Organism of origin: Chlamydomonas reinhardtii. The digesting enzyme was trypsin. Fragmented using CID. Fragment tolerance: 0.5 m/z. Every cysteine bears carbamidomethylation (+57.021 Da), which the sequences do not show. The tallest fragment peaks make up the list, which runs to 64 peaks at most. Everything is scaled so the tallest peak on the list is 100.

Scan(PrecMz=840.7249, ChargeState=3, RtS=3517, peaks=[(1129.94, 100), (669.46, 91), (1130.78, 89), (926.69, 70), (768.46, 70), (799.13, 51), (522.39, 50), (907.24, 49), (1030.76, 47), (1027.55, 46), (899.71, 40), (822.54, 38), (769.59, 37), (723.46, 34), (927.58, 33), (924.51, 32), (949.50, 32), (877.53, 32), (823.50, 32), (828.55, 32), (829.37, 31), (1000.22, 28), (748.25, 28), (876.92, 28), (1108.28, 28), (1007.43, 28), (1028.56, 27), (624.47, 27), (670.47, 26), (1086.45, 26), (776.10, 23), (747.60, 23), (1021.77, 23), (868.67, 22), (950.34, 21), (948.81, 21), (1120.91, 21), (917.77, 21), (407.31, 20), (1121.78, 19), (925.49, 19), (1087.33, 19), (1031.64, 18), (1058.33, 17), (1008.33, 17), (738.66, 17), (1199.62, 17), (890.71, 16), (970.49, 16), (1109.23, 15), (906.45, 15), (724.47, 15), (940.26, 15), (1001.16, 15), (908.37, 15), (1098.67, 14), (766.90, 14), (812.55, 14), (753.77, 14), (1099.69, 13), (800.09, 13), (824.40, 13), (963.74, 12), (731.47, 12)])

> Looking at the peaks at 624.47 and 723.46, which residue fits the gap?
The residue matching the gap of 98.99 is valine (V), residue mass 99.07.

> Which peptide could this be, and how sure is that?
DITMYVNSPGGSVTAGMAVFDTMR
Estimated confidence: 0.99
Runners-up: none

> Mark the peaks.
{"y(3)": 407.31, "y(4)": 522.39, "b(5)": 624.47, "y(5)": 669.46, "y(5) iso1": 670.47, "b(6)": 723.46, "b(6) iso1": 724.47, "b(15)-H2O++": 738.66, "b(15)++": 747.60, "y(6)": 768.46, "y(6) iso1": 769.59, "b(16)++": 776.10, "y(16)++": 799.13, "b(18)++": 876.92, "y(18)++": 899.71, "b(19)-H2O++": 917.77, "b(8)": 924.51, "b(8) iso1": 925.49, "b(19)++": 926.69, "y(8)": 970.49, "b(20)++": 1000.22, "y(9)": 1027.55, "y(9) iso1": 1028.56, "y(20)++": 1030.76, "y(10)": 1098.67, "b(22)++": 1108.28, "y(11)": 1199.62}

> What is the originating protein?
ATP-dependent Clp protease proteolytic subunit (CHLRE_12g486100v5, A8IL21), residues 110 to 133.

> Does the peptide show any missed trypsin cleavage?
Missed cleavages: none.